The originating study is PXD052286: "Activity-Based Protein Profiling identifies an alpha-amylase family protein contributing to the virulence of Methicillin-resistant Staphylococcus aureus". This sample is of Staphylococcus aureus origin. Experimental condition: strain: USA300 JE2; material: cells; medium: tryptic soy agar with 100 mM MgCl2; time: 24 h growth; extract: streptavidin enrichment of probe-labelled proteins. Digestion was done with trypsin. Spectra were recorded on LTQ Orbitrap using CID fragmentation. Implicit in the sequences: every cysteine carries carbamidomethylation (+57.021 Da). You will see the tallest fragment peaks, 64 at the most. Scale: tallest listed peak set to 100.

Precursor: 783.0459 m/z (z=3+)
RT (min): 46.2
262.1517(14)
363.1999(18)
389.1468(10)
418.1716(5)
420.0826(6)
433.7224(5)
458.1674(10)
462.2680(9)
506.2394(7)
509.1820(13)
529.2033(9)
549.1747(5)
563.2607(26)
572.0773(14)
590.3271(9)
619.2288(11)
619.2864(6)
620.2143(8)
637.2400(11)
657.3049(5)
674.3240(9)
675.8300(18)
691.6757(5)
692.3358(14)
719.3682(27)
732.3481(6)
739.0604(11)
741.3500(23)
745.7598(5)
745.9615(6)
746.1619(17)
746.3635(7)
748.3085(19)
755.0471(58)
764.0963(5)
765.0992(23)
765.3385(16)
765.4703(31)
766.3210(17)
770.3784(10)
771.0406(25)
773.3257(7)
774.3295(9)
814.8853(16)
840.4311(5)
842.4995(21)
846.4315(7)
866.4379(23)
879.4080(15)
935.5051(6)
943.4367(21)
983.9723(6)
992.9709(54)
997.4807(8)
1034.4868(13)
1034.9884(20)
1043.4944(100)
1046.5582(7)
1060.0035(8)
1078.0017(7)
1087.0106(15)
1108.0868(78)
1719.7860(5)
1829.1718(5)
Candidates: {"DIEVIHVQSAEEMFEQVTSR": "highly likely"}
Error: -0.1 ppm | Cleavages seen: 9 of 19 | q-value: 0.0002 | Observed mass: 2346.116 Da | Order not shown by the fragments: D1-I2, E3-E12
Fragment assignments:
  262.1517 y2
  363.1999 y3
  433.7224 y7²⁺
  462.2680 y4
  590.3271 y5
  619.2864 y10-H2O²⁺
  675.8300 b12²⁺
  719.3682 y6
  732.3481 b13-H2O²⁺
  741.3500 b13²⁺
  814.8853 b14²⁺
  866.4379 y7
  879.4080 b15²⁺
  943.4367 b16²⁺
  983.9723 b17-H2O²⁺
  992.9709 b17²⁺
  997.4807 y8
  1034.4868 b18-H2O²⁺
  1034.9884 b18-NH3²⁺
  1043.4944 b18²⁺
  1060.0035 y18²⁺
  1078.0017 b19-H2O²⁺
  1087.0106 b19²⁺